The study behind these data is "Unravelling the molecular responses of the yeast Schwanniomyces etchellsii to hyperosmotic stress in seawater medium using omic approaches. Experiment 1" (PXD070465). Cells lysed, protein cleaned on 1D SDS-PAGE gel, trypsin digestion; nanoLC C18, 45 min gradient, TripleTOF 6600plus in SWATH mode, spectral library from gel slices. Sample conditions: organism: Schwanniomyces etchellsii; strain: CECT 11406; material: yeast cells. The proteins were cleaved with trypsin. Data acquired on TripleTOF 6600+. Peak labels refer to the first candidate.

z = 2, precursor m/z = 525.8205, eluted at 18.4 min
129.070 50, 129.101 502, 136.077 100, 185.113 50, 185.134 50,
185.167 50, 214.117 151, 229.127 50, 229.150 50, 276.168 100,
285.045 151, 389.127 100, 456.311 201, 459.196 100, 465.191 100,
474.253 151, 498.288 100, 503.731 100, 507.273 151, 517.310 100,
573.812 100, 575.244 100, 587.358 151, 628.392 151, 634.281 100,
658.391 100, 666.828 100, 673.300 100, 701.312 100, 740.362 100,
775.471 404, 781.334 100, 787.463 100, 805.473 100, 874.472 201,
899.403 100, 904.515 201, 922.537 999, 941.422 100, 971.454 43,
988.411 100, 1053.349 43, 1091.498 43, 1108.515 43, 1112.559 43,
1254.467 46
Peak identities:
mz,ion
129.101,y1-H2O
229.150,y2-NH3
276.168,b2
456.311,y4
517.310,parent-NH3 2+
628.392,y6
775.471,y7
787.463,b7-H2O
805.473,b7
904.515,b8
922.537,y8
Candidate sequences:
- KFFTAPLVK 99%
Mods: none
Monoisotopic mass: 1049.6274 Da
Precursor mass error: -0.9 ppm
Matched intensity: 47%
Order not fixed by the main ion series: T4-A5, P6-L7